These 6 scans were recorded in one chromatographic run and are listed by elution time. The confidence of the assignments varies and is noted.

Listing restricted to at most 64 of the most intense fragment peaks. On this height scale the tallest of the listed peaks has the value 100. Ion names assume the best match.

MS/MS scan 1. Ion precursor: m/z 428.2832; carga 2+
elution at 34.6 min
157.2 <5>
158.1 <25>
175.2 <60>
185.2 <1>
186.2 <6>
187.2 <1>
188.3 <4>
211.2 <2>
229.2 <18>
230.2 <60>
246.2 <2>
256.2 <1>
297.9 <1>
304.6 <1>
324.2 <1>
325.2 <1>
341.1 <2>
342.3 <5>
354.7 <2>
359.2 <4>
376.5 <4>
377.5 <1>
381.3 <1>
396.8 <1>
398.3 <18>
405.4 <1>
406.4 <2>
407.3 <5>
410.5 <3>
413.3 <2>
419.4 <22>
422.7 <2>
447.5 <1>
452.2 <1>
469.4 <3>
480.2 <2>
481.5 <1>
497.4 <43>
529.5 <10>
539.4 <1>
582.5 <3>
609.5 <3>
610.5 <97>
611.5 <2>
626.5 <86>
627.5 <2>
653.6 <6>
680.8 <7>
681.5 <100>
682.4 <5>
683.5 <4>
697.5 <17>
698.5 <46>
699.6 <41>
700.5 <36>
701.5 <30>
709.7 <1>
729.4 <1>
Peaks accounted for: none made
First choice: not identified

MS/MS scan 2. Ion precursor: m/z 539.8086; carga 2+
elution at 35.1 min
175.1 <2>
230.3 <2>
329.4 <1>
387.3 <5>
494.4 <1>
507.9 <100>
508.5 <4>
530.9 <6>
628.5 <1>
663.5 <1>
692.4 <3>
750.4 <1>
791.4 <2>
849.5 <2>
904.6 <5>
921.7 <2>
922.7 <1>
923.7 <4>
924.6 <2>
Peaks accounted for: y1 +R 175.1 | y3 +LV 387.3 | b4 692.4 | b6 +LV 904.6 | precursor-H2O++ 530.9
First choice: [TMT6plex]-VSM[Oxidation]ELVR
Certainty: good

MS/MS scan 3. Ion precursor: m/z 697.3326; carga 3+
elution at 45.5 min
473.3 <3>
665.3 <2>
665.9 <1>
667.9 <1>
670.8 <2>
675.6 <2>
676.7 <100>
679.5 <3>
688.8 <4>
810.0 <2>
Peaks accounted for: none made
First choice: unassigned

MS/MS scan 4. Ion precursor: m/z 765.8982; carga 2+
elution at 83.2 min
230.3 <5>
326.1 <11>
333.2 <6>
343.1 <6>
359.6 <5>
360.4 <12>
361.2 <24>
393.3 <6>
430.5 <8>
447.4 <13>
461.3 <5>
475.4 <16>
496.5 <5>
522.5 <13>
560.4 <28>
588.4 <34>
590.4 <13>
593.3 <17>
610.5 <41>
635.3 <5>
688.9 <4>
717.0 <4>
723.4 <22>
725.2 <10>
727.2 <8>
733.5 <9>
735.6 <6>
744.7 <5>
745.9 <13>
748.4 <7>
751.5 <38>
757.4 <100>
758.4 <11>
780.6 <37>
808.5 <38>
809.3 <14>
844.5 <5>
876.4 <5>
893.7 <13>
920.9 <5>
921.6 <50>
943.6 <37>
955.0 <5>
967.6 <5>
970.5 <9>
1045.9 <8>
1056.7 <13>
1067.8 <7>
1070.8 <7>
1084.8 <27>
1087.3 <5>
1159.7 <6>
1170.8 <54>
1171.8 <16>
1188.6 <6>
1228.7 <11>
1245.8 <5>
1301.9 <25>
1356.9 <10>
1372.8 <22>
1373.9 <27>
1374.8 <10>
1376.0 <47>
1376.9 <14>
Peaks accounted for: y3 +GQR 360.4 | y5 +YS 610.5 | y7 +GI 780.6 | y8 +Y 943.6 | y9 +L 1056.7 | y10 +N 1170.8 | b1 +[TMT6plex]-M 361.2 | b2 +N 475.4 | b3 +L 588.4 | b4 +Y 751.5 | b5 +G 808.5 | b6 +I 921.6 | b7 +Y 1084.8 | b8 +S 1171.8 | b9 +G 1228.7 | b10 +Q 1356.9 | y4-NH3 430.5 | y5-NH3 593.3 | b4-H2O 733.5 | b7-NH3 1067.8 | a3 560.4 | a6 893.7 | y4 or a2 447.4 | y6 or a4 723.4 | precursor-H2O++ 757.4
First choice: [TMT6plex]-MNLYGIYSGQR
Certainty: firm

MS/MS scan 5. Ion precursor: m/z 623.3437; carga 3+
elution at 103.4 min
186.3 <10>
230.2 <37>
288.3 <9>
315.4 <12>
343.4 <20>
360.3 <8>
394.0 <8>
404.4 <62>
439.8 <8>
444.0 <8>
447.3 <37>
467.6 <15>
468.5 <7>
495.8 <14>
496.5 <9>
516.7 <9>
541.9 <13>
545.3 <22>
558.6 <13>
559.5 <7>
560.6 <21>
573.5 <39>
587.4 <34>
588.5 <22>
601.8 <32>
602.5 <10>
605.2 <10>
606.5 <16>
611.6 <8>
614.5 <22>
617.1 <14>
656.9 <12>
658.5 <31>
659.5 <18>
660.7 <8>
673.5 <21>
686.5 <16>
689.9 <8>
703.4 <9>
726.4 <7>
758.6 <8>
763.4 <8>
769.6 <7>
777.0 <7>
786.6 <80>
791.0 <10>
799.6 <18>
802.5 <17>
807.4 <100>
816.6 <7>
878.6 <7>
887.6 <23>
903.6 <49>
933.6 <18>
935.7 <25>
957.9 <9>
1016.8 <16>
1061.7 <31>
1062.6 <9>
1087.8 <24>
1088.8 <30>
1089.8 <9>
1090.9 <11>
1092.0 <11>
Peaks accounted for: y2 +LR 288.3 | y7 807.4 | y7++ 404.4 | y8 +A 878.6 | y8++ 439.8 | y9 +G 935.7 | y10++ +F 541.9 | b3 +[TMT6plex]-SLD 545.3 | b4 +L 658.5 | b5 +Q 786.6 | b5++ 394.0 | b6 +F 933.6 | b7++ +G 495.8 | b8 +A 1061.7 | b12++ 726.4 | b13++ +E 791.0 | b5-NH3 769.6 | a5 758.6 | b8 isotope 1062.6
First choice: [TMT6plex]-SLDLQFGAPGHVELR
Certainty: firm

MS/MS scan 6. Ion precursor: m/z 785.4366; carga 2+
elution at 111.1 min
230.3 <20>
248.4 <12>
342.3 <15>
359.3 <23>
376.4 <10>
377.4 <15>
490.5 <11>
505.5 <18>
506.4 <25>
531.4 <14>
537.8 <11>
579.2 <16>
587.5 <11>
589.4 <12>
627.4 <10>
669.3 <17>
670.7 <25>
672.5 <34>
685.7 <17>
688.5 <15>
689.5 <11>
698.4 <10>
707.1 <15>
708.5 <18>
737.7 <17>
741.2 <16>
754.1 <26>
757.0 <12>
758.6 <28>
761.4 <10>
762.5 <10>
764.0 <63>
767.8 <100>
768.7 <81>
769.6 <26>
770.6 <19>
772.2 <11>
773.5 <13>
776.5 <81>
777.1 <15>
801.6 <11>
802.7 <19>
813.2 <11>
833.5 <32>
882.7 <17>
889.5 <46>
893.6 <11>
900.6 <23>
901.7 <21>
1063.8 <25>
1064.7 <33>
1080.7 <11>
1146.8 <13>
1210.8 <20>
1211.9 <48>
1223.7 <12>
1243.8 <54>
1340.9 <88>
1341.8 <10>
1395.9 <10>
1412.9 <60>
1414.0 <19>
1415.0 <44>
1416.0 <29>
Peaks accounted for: none made
First choice: no reliable match

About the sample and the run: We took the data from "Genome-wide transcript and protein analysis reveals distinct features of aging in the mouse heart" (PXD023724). Biological source: Mus musculus. Whole hearts lysed in SDS buffer, reduced/alkylated, methanol/chloroform precipitated, Lys-C/trypsin digested, TMT 10-plex labelled, basic reversed-phase fractionated into 24 fractions, LC-MS/MS on Orbitrap Fusion. Recorded for this sample: strain: Diversity Outbred; material: heart; mixed in run: 10 mice of ages 6, 12 and 18 months, both sexes. Peptides were generated by digestion with trypsin. Setup: Orbitrap Fusion, CID. Fragment tolerance: 0.5 m/z.